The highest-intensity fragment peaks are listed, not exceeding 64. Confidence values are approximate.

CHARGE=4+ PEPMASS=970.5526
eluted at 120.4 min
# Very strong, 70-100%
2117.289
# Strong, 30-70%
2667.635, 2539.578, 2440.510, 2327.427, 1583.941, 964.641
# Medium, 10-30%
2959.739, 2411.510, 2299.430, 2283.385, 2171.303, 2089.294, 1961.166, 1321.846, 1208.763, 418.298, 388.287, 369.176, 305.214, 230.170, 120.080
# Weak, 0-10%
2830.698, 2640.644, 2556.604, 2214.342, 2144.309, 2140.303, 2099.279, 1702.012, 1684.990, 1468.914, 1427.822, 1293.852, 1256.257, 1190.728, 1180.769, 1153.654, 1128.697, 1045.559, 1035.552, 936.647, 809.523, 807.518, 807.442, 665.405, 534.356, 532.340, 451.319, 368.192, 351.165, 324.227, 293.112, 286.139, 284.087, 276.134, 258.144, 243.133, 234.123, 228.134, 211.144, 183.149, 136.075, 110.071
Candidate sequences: {"(tmtpro)-LNK(tmtpro)PFLFDTK(tmtpro)PLIVQYEVNFQNGIE": "99%"}
Modified residues: a TMTpro tag on the N-terminus, a TMTpro tag on K3 and a TMTpro tag on K10
Mass error: +0.2 ppm
Intensity explained: 70%
Cleavages seen: 16 of 24
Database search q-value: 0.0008
Protein match: Calnexin (Canx, P35564)
Residues: 136-160
Termini: one end was not made by the enzyme
Residues whose order the peaks leave open: P4-F5, V18-E25
Assignments:
120.080,imm. F
136.075,imm. Y
183.149,internal PL-28
211.144,internal PL
228.134,internal VQ
243.133,y2-18
276.134,internal FQ
293.112,internal YE
305.214,intact tag
324.227,internal PLI
418.298,b1
532.340,b2
534.356,internal TK(tmtpro)
936.647,a3
964.641,b3
1180.769,a5
1208.763,b5
1293.852,a6
1321.846,b6
1468.914,b7
1583.941,b8
1684.990,b9
2089.294,a10
2099.279,b10-18
2117.289,b10
2214.342,b11
2299.430,a12
2327.427,b12
2440.510,b13
2539.578,b14
2667.635,b15
2830.698,b16
2959.739,b17

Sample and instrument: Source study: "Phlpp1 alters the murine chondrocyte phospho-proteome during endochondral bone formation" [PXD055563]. Taxon: Mus musculus. Experimental condition: material: chondrocytes; extract: total protein (unenriched); fraction: 10. Cleaved with trypsin. MS instrument: Orbitrap Fusion Lumos.